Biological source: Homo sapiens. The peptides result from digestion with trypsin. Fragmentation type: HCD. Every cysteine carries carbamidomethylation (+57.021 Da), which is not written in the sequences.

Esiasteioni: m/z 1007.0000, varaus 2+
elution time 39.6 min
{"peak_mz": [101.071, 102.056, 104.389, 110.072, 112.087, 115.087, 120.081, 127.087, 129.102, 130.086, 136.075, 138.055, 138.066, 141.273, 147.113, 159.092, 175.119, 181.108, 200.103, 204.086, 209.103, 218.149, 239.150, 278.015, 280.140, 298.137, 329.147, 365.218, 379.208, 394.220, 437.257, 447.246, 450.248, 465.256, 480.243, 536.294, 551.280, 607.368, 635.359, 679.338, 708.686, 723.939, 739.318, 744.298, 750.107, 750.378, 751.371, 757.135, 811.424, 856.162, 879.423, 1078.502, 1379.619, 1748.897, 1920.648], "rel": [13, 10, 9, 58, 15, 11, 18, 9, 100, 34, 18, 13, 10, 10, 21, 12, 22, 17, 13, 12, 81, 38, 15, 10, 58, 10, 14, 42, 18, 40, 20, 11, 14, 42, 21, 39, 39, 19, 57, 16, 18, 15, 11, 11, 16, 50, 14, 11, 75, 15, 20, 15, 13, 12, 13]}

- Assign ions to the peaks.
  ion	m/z
Imm-Q	101.071
Imm-E	102.056
Imm-H	110.072
Imm-F	120.081
y1-18	129.102
y1-17	130.086
y1	147.113
Imm-W	159.092
internal AH-28	181.108
internal AQ	200.103
internal AH	209.103
y2	218.149
b3-18	239.150
internal AHA	280.140
internal AQE	329.147
y3	365.218
internal HAAV	379.208
b4	394.220
b5-18	447.246
b5	465.256
y4	480.243
b6	536.294
y5	551.280
a7	607.368
b7	635.359
y6	679.338
y7	750.378
y8	879.423
y10	1078.502

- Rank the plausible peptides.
  - GKAHAAVWNAQEAQADFAK	99%

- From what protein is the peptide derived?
  AH receptor-interacting protein (AIP, O00170), residues 272 to 290.

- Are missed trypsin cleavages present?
  1, on the C-terminal side of K2.

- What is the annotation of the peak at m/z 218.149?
  At m/z 218.149: y2, corresponding to the last 2 residues (AK), charge 1+.